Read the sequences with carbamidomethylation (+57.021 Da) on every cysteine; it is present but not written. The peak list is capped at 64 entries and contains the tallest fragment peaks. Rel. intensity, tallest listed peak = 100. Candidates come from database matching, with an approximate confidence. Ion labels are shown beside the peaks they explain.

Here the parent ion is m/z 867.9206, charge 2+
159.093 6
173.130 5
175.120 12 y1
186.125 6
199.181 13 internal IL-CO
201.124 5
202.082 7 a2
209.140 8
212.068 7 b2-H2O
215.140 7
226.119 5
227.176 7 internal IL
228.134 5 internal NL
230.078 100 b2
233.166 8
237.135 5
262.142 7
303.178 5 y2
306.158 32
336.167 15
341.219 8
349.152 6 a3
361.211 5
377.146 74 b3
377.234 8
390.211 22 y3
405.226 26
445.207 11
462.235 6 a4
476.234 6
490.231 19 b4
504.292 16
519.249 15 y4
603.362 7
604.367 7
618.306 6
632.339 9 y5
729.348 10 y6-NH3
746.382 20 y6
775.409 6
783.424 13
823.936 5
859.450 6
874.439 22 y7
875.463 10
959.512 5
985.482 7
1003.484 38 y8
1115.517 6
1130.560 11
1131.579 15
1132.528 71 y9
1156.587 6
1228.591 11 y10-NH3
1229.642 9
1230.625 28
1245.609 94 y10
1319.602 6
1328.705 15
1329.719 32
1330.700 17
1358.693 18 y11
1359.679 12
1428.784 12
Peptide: DNFILEEQNLESQR (secure, 99%)
Chemical formula: C73H115N21O28
Calculated mass: 1733.8220 Da
Matched intensity: 58%

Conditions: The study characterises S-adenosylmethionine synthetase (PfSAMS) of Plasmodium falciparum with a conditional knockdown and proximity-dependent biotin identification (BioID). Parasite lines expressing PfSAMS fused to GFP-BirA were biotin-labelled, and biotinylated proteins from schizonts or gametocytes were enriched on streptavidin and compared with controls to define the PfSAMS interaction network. Proteolytic enzyme: trypsin. Fragmentation was carried out by HCD.